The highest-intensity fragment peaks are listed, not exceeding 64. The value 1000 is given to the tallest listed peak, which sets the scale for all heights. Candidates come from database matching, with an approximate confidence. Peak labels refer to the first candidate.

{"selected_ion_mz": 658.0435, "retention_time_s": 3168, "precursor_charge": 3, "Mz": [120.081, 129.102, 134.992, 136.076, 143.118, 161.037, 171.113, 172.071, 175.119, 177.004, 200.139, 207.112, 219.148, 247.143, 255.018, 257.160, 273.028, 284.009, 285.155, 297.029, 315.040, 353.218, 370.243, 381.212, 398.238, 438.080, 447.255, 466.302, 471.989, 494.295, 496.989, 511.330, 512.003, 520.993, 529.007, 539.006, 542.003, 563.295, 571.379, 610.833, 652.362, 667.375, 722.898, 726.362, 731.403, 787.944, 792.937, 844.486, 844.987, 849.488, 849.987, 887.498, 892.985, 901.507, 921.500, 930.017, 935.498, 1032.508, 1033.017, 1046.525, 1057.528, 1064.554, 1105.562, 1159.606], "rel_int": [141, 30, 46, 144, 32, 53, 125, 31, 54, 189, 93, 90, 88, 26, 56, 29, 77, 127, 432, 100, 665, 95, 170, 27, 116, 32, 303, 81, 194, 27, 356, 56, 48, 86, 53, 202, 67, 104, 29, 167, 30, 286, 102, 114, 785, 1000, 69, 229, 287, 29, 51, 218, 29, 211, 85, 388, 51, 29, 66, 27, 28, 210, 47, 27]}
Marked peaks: 175.12 [y1 +R]; 563.30 [y5]; 726.36 [y6 +Y]; 1064.55 [y10]; 610.83 [y11 2+ +R]; 667.38 [y12 2+ +L]; 731.40 [y13 2+ +Q]; 787.94 [y14 2+ +L]; 844.49 [y15 2+ +L]; 901.51 [y16 2+ +N]; 930.02 [y17 2+ +G]; 171.11 [b2 +LG]; 285.16 [b3 +N]; 398.24 [b4 +L]; 921.50 [y17-NH3 2+]; 381.21 [b4-NH3]; 494.30 [b5-NH3]; 143.12 [a2]; 257.16 [a3]; 370.24 [a4]; 652.36 [parent-NH3 3+]; 172.07 [internal-GN]; 511.33 [internal-LQLR]; 136.08 [imm(Y)]; 844.99 [y15 2+ 13C]
Best hit: LGNLLQLRPGALYSGLMR
Match probability: 99%
Close rivals: n/a
Chemical formula: C88H150N26O23S; Cleavages seen: 11 of 17; Protein: Cytochrome P450 2S1 (CYP2S1, Q96SQ9); Residues: 42-59; Taxon: Homo sapiens; Neutral mass: 1971.109 Da; Order taken from the database: P9-L12, S14-M17

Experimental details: Sample species: Homo sapiens. Fragmented by HCD.